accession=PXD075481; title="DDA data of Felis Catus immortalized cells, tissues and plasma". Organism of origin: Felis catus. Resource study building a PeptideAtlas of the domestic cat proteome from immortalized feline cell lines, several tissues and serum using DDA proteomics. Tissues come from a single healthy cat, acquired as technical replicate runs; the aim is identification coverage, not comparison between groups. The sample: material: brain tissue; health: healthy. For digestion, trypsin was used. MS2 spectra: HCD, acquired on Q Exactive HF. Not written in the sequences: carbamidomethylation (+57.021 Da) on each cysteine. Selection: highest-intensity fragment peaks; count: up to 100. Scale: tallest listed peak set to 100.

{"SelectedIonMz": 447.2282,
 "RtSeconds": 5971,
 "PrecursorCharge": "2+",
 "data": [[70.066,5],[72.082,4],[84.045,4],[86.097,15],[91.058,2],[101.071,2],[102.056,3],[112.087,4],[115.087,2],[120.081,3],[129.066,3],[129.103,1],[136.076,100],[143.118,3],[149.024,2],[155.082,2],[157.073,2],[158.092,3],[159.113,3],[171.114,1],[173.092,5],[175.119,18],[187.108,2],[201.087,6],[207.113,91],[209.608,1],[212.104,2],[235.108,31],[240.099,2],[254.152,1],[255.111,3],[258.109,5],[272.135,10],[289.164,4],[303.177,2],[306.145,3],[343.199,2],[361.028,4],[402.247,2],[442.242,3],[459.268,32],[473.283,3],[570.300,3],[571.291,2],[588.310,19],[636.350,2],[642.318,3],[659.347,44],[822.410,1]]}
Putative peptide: AYAEGINR 99%
Modifications: none
Elemental formula: C38H60N12O13
Precursor mass error: +1.8 ppm
Explained intensity: 89%
Bonds covered: 7 of 7
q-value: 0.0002
From protein: Citrate synthase (CS, A0ABI7ZYG6)
Residues: 198-205
Species: Felis catus
Measured neutral mass: 892.442 Da
Stretches of unproven order: none
Annotation: 84.045 is immonium E-H2O; 86.097 is immonium L/I; 102.056 is immonium E; 112.087 is immonium R-NH3; 136.076 is immonium Y; 143.118 is int GI-CO; 158.092 is y1-NH3+; 171.114 is int GI; 173.092 is int AE-CO; 175.119 is y1+; 201.087 is int AE; 207.113 is a2+; 235.108 is b2+; 240.099 is int AEG-H2O; 258.109 is int AEG; 272.135 is y2-NH3+; 289.164 is y2+; 306.145 is b3+; 402.247 is y3+; 442.242 is y4-NH3+; 459.268 is y4+; 570.300 is y5-H2O+; 588.310 is y5+; 642.318 is y6-NH3+; 659.347 is y6+; 822.410 is y7+